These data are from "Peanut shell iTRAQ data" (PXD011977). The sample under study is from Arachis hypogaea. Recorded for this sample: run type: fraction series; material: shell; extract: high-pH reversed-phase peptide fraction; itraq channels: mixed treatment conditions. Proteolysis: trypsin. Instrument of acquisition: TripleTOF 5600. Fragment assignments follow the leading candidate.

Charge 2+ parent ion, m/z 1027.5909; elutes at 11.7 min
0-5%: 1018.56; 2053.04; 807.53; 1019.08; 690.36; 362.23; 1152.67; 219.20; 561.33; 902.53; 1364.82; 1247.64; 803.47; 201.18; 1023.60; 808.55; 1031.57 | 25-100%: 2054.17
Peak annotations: 807.53: y4+; 1023.60: y6+ +TD; 1152.67: y7+ +E; 1364.82: y9+ +LV; 362.23: b1+ +[iTRAQ8plex]-G; 561.33: b3+ +QA; 690.36: b4+ +E; 803.47: b5+ +L; 902.53: b6+ +V; 1031.57: b7+ +E; 1247.64: b9+ +TD; 1019.08: parent-NH3++; 2054.17: parent+
Match: [iTRAQ8plex]-GQAELVETDSLK[iTRAQ8plex]R
Reliability: very high
Mods: an iTRAQ 8-plex tag on the N-terminus and an iTRAQ 8-plex tag on K12 | Calculated monoisotopic mass: 2053.1629 Da | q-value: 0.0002 | Protein: HP domain-containing protein (Ahy_A04g020442, A0A445DHP5) | Residues: 258-270 | Organism: Arachis hypogaea | Measured neutral mass: 2053.167 Da | Stretches of unproven order: Q2-A3, T8-D9, S10-R13